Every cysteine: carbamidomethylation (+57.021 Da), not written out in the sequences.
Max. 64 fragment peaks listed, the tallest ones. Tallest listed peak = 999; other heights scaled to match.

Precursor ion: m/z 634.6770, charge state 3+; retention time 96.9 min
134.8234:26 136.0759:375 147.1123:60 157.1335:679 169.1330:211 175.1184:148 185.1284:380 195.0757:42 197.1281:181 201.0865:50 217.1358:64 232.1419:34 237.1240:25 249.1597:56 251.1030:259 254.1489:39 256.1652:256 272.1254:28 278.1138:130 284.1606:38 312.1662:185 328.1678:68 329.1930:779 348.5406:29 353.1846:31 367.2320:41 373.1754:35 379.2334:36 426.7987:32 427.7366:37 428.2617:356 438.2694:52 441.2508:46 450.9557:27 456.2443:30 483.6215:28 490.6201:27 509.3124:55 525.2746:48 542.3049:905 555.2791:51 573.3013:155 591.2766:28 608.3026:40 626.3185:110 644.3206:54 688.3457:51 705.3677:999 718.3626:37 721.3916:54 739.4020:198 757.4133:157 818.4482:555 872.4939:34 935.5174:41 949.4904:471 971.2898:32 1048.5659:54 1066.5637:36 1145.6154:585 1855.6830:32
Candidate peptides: {"AIAAETSLPVMLYNVPGR": 0.99}
Modified residues: none
Calculated monoisotopic mass: 1901.0081 Da
Explained intensity: 87%
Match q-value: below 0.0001
Source protein: 4-hydroxy-tetrahydrodipicolinate synthase (dapA, Q04796)
Residues: 122-139
Species: Bacillus subtilis
Measured neutral mass: 1901.009 Da
Annotated peaks: y1 175.1184, y2 232.1419, y3 329.1930, y4 428.2617, y5 542.3049, y6 705.3677, y6^2+ 353.1846, y7 818.4482, y8 949.4904, y9 1048.5659, y10 1145.6154, y10^2+ 573.3013, b2 185.1284, b3 256.1652, b5 456.2443, b7 644.3206, b8 757.4133, y3-NH3 312.1662, y5-NH3 525.2746, y6-NH3 688.3457, b7-H2O 626.3185, b8-H2O 739.4020, b10-H2O 935.5174, b11-H2O 1066.5637, a2 157.1335, PV-CO internal 169.1330, PV internal 197.1281, AE internal 201.0865, VPG internal 254.1489, AAE internal 272.1254, YN internal 278.1138, PVM internal 328.1678, LPVM internal 441.2508, PVMLYN internal 718.3626, Y immonium 136.0759

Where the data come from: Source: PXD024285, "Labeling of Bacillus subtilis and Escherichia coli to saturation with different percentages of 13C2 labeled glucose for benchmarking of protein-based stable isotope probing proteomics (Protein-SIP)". Organisms in this study: Escherichia coli and Bacillus subtilis subsp. subtilis 6051-HGW. Sample conditions: strain: ATCC 6051; material: cells; medium: Bacillus minimal medium with glucose; treatment: glucose-2-13C labeling; dose: 0% 13C2 glucose (natural abundance). Protease: trypsin. Fragmentation was carried out by HCD, with Q Exactive Plus as the instrument.